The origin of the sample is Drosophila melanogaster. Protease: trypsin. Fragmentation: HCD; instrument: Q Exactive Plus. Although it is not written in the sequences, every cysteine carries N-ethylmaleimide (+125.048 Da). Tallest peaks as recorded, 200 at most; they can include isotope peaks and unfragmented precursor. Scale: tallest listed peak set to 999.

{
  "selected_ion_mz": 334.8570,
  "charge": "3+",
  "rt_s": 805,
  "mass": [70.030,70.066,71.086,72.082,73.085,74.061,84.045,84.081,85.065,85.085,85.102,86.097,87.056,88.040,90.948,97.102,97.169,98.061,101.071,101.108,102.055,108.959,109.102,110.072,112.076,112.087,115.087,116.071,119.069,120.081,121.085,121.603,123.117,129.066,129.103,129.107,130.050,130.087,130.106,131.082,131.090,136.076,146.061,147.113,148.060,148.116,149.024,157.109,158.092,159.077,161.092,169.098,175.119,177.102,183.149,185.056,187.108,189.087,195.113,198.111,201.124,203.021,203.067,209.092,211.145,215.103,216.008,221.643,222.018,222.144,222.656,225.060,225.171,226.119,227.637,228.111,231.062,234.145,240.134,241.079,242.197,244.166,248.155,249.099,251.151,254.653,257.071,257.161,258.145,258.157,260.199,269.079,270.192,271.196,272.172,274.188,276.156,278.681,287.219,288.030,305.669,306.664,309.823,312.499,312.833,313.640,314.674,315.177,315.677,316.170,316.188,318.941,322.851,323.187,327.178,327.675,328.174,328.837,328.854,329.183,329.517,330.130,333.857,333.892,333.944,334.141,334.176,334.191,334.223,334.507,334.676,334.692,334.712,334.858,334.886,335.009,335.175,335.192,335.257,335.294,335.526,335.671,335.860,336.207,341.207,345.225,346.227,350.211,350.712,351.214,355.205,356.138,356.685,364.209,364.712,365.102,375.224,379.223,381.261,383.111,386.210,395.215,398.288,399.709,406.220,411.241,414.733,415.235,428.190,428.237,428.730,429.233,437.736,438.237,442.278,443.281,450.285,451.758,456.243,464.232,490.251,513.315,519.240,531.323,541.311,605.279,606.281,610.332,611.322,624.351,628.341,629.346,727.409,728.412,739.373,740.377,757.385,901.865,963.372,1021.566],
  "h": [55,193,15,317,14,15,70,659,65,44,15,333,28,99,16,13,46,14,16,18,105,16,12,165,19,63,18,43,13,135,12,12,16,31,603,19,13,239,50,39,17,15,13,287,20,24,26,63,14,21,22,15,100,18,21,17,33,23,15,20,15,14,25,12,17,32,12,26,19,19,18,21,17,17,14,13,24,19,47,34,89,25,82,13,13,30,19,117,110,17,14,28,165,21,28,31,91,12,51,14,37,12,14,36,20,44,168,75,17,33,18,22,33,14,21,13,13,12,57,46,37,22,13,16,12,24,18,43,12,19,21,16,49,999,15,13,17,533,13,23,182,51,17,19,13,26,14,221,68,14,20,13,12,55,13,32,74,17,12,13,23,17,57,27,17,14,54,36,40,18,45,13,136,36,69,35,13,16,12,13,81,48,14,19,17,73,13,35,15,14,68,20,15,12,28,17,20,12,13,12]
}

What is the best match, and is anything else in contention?
#1 RLKDDVEK [99%]

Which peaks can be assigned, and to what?
ion	m/z
y1	147.113
y1 2+	74.061
y2	276.156
y3	375.224
y4	490.251
y5	605.279
b2	270.192
b3	398.288
b4	513.315
b4 2+	257.161
b5	628.341
b5 2+	314.674
b6	727.409
b6 2+	364.209
b7 2+	428.730
y1-H2O	129.103
y1-NH3	130.087
y2-H2O	258.145
b3-NH3	381.261
b4-H2O 2+	248.155
b5-H2O	610.332
b5-H2O 2+	305.669
b6-H2O 2+	355.205
a2	242.197
prec-H2O 3+	328.854
prec-NH3 3+	329.183
prec 3+	334.858
DDV internal	330.130
imm V	72.082
imm E-H2O	84.045
imm K-NH3	84.081
imm L/I	86.097
imm D	88.040
imm K	101.108
imm E	102.055
imm R-NH3	112.087
imm V M+1	73.085
imm K-NH3 M+1	85.085
y1-NH3 M+1	131.090
y1 M+1	148.116
b2 M+1	271.196
b5 2+ M+1	315.177
b5 2+ M+2	315.677
prec-NH3 3+ M+1	329.517
b6 2+ M+1	364.712
b7 2+ M+1	429.233
y5 M+1	606.281
b5 M+1	629.346
b6 M+1	728.412